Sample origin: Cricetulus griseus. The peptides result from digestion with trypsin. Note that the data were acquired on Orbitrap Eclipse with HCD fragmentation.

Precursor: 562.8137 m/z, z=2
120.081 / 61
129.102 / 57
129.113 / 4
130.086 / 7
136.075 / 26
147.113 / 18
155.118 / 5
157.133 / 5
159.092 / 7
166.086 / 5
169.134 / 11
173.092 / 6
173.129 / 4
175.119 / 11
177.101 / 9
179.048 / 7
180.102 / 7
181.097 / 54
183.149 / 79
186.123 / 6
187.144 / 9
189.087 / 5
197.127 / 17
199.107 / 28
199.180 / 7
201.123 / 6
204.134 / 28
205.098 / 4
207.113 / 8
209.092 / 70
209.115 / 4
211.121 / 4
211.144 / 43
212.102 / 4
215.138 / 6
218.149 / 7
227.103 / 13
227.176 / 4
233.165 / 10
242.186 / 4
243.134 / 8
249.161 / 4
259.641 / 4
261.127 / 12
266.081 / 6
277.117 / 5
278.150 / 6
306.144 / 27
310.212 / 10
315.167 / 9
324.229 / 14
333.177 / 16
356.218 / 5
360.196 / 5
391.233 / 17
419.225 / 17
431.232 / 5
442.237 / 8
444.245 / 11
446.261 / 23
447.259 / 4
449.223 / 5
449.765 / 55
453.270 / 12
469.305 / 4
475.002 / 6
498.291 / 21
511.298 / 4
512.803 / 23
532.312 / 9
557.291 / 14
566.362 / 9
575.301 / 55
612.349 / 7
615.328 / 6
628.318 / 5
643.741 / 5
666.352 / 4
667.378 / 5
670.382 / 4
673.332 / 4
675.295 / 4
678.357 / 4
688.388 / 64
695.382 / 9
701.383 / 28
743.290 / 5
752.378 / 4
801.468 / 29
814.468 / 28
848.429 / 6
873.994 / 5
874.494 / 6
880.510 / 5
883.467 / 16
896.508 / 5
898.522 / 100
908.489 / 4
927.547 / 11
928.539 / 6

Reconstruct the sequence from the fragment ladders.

Neutral precursor mass: 1123.613 Da, from m/z 562.8137 at charge 2+.

y ladder, read from the C-terminal end, beginning with water plus a proton (19.018):
y1 147.113: +128.095 = K
y2 204.134: +57.021 = G
y3 333.177: +129.043 = E
y4 446.261: +113.084 = L/I
y5 575.301: +129.040 = E
y6 688.388: +113.087 = L/I
y7 801.468: +113.080 = L/I
y8 898.522: +97.054 = P
Final y -> MH+: 226.10 = a gap that may be E + P (this step gives no order)

That gives [226.10 Da]PLLELEGK; these steps do not settle the rest. L stands for leucine or isoleucine, which have the same mass.

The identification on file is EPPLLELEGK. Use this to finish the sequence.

226.10 Da is EP, whose residues add up to 226.095.
Peptide mass: 1123.612 Da (calculated).

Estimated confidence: secure
Interpreted peaks: 898.522 [y8], 183.149 [internal-PL-CO], 209.092 [b2-H2O], 688.388 [y6], 129.102 [y1-H2O], 449.765 [y8 2+], 575.301 [y5], 211.144 [internal-PL], 801.468 [y7], 204.134 [y2], 199.107 [a2], 306.144 [b3-H2O], 446.261 [y4], 498.291 [y9 2+], 147.113 [y1], 419.225 [b4-H2O], 333.177 [y3], 324.229 [internal-PLL], 557.291 [y5-H2O], 227.103 [b2], 453.270 [internal-PLLE], 315.167 [y3-H2O], 532.312 [b5-H2O], 243.134 [internal-LE], 130.086 [y1-NH3], 199.180 [internal-LL-CO], 215.138 [internal-LE-CO], 186.123 [y2-H2O], 356.218 [internal-LLE], 880.510 [y8-H2O], 227.176 [internal-LL], 469.305 [internal-LLEL], 670.382 [y6-H2O]